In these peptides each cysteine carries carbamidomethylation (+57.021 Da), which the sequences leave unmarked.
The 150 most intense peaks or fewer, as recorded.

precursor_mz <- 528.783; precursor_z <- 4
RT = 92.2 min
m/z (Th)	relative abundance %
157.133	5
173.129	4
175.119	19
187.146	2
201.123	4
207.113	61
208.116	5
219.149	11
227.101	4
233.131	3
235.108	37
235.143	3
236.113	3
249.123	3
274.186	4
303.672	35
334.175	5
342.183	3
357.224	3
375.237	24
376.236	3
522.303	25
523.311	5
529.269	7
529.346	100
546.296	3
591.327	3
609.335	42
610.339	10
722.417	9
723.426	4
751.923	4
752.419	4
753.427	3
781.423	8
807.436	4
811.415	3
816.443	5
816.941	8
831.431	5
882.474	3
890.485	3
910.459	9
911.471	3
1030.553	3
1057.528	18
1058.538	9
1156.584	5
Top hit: AYVFESLRPTPELSFTVR
Confidence: firm
Elemental formula: C98H150N24O28 | Monoisotopic mass: 2111.1051 Da | Matched intensity: 55% | Bonds covered: 10 of 17 | Protein match: Phosphoglucomutase (IGS65_002860, A0AAX1K4R5) | Organism: Streptococcus mutans | Order taken from the database: A1-Y2, S6-E12
Fragment ions: a2 at 207.11, y5 at 609.34, b2 at 235.11, y4 at 522.30, y3 at 375.24, y1 at 175.12, y5+i at 610.34, y6 at 722.42, y14²⁺+i at 816.94, y14²⁺ at 816.44, a2+i at 208.12, y4+i at 523.31, b3 at 334.18, y14-H2O²⁺ at 807.44, y2 at 274.19, y13²⁺ at 751.92, y6+i at 723.43, y13²⁺+i at 752.42, int. SL-CO at 173.13, int. SL at 201.12, int. PE at 227.10, y5-H2O at 591.33, b2+i at 236.11, y3+i at 376.24, int. FT at 249.12, y3-H2O at 357.22

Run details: Material from Streptococcus mutans serotype C was analysed. Streptococcus mutans wild type and deletion mutants of sortase A and the 4'-phosphopantetheinyl transferase Sfp were compared. These runs are the proteomes of cytoplasmic membrane preparations from each strain. The design tests how the gene deletions change the membrane proteome. Sample conditions: material: cytoplasmic membrane; medium: Terleckyj defined medium; genotype: wild type. The proteins had been digested by trypsin. The instrument used was Q Exactive HF.